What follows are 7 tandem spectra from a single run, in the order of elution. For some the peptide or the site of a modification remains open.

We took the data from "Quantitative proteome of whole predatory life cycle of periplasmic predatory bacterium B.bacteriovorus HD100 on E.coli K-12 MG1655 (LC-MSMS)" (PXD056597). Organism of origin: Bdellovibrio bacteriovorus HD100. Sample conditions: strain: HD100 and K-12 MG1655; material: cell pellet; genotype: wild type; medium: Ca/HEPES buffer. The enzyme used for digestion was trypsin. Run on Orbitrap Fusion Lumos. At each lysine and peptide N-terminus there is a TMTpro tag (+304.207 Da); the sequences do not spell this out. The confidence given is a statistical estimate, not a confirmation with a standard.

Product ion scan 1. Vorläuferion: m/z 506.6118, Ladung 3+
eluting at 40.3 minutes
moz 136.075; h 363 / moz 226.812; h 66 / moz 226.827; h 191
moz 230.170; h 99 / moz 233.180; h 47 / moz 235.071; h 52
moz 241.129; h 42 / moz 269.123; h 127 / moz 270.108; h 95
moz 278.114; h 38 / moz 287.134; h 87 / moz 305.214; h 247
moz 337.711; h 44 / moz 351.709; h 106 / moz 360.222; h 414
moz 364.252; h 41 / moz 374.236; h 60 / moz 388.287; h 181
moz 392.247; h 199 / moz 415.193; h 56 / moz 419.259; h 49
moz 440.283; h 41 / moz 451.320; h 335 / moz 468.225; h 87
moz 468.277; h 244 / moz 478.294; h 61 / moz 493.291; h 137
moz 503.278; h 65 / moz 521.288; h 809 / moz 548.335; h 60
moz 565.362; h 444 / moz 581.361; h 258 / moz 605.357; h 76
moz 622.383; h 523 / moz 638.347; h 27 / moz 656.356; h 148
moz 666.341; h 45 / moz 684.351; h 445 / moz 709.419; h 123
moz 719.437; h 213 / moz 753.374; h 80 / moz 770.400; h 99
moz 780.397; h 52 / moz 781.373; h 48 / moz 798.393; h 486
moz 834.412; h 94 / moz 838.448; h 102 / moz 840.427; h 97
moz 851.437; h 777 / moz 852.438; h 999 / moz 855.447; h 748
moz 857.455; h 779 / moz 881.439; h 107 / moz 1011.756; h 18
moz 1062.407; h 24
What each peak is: none made
Best candidate: unknown

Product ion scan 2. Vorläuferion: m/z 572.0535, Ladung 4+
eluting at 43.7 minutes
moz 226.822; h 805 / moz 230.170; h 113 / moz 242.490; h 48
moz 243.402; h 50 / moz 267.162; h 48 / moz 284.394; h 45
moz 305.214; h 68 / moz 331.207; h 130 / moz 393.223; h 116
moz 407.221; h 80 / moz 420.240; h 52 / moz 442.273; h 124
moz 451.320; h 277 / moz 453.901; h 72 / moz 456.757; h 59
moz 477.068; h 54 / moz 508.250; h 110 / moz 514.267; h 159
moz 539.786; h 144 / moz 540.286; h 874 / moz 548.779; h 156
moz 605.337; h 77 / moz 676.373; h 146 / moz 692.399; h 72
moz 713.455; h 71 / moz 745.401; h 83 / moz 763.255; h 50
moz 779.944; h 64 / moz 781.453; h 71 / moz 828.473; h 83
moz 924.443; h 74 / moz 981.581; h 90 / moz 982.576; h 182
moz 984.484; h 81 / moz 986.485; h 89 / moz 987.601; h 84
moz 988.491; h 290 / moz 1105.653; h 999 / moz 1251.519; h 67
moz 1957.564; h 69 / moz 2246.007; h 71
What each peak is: none made
Best candidate: no confident match

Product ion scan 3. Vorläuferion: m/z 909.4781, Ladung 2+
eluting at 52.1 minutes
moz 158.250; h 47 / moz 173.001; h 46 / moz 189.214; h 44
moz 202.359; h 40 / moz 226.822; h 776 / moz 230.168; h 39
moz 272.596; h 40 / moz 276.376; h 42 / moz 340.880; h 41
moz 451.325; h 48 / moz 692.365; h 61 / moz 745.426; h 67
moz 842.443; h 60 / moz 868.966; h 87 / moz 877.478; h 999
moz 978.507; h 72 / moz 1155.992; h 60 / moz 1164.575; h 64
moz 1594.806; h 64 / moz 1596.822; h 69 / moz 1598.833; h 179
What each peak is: none made
Best candidate: no confident match

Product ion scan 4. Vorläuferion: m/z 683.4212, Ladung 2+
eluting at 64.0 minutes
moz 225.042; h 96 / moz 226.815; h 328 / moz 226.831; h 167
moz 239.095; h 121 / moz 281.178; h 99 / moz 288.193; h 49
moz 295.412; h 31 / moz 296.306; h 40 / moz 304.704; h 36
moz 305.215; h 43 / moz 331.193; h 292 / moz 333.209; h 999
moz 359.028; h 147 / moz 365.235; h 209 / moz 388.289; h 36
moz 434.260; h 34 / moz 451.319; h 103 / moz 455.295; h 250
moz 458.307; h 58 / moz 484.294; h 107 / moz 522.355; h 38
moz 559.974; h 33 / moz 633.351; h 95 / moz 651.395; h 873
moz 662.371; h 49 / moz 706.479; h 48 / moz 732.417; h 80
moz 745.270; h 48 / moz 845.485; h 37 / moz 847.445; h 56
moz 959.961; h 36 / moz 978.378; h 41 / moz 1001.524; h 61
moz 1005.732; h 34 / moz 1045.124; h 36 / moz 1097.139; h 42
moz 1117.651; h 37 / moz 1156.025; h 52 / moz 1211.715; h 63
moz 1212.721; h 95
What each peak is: none made
Best candidate: unassigned

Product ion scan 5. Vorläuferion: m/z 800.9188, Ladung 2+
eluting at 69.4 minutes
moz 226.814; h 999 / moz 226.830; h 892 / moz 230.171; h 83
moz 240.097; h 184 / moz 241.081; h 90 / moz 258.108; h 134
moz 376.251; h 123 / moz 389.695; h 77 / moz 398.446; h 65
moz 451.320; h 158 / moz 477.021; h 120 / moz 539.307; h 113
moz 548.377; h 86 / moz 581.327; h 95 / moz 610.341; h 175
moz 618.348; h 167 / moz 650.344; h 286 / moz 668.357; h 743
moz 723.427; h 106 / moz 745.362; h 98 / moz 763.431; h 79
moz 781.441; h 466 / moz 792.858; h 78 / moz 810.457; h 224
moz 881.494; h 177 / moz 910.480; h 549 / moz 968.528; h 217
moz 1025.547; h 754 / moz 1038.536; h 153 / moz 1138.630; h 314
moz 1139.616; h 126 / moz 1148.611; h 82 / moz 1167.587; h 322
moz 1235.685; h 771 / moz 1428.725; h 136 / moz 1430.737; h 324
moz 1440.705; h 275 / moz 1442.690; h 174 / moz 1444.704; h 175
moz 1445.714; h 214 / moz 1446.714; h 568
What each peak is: none made
Best candidate: unassigned
A peptide near this m/z would explain some peaks: FESIEQEPLGSASIAQVHR (3+), giving y4 539.31, b2 581.33, y5 610.34, b3 668.36, y6 723.43, b4 781.44, y7 810.46, y8 881.49, b5 910.48, y9 968.53, y10 1025.55, b6 1038.54, y11 1138.63, b7 1167.59, y12 1235.69

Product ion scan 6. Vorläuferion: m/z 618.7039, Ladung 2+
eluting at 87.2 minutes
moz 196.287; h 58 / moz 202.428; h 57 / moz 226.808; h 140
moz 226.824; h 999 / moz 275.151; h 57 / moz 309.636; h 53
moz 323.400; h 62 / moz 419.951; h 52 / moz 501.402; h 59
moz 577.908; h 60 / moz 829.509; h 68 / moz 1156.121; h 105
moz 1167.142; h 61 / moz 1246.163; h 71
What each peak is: none made
Best candidate: no confident match

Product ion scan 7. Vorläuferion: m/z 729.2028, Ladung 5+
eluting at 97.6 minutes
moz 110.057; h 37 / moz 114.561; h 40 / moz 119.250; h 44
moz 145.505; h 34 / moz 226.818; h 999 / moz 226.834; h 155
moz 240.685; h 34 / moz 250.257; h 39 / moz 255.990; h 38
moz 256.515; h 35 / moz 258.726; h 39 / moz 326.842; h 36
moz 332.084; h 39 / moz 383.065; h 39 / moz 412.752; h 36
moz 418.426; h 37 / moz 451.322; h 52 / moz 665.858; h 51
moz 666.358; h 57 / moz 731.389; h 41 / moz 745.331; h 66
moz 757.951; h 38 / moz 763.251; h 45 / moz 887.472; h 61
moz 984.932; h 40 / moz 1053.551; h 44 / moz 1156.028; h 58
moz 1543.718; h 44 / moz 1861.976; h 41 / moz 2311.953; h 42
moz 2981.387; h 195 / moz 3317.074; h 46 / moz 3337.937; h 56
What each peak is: none made
Best candidate: no confident match